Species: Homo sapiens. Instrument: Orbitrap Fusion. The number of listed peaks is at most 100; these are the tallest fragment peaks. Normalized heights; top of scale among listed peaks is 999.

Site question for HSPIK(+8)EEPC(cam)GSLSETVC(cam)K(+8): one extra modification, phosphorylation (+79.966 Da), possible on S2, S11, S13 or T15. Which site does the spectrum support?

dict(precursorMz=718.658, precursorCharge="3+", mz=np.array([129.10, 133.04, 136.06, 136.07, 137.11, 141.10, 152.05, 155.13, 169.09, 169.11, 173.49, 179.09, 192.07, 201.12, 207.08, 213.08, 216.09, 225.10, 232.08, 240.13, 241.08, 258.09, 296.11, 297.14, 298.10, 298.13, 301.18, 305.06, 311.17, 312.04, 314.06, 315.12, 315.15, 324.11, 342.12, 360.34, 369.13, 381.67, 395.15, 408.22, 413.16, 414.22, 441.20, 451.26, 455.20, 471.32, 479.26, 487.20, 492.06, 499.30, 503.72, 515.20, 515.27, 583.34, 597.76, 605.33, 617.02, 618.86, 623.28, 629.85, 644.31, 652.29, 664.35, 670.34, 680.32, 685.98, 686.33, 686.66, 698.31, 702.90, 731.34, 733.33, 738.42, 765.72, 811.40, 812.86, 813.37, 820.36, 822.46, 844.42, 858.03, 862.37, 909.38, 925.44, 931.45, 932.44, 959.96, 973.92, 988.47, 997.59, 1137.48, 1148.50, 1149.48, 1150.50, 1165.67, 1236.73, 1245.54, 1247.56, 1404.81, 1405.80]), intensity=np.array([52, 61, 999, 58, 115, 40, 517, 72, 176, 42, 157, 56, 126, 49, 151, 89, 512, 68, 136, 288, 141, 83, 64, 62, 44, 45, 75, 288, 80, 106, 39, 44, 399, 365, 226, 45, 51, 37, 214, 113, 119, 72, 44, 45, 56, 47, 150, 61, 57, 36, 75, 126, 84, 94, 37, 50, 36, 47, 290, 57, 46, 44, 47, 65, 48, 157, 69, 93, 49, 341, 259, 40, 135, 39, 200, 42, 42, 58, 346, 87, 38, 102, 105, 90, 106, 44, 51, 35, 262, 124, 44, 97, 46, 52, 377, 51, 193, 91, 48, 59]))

The modification sits at S2, so the peptide is HS(ph)PIK(+8)EEPC(cam)GSLSETVC(cam)K(+8). A fit to b2 at 305.06, y11²⁺ at 623.28 and y9 at 988.47 is obtained with S2 and not with S11. Ion evidence (b2 at 305.06, y11²⁺ at 623.28 and y9 at 988.47) fits S2, not S13. The site that agrees with b2 at 305.06, y11²⁺ at 623.28 and y9 at 988.47 is S2 and not T15.

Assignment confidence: very high
Peak annotations: {"133.04": "imm(C(cam))", "137.11": "y1-H2O", "155.13": "y1", "207.08": "b2-H3PO4", "297.14": "y2-H2O", "305.06": "b2", "315.15": "y2", "381.67": "b6-H2O²⁺", "414.22": "y3", "455.20": "b7²⁺", "487.20": "a4", "503.72": "b8²⁺", "515.20": "b4", "515.27": "y4", "605.33": "PIK(+8)EE internal", "623.28": "y11²⁺", "644.31": "y5", "685.98": "precursor-H3PO4³⁺", "731.34": "y6", "811.40": "b7-H3PO4", "844.42": "y7", "909.38": "b7", "925.44": "y16²⁺", "931.45": "y8", "932.44": "y8 M+1", "959.96": "y17-H3PO4²⁺", "988.47": "y9", "1148.50": "y10", "1245.54": "y11"}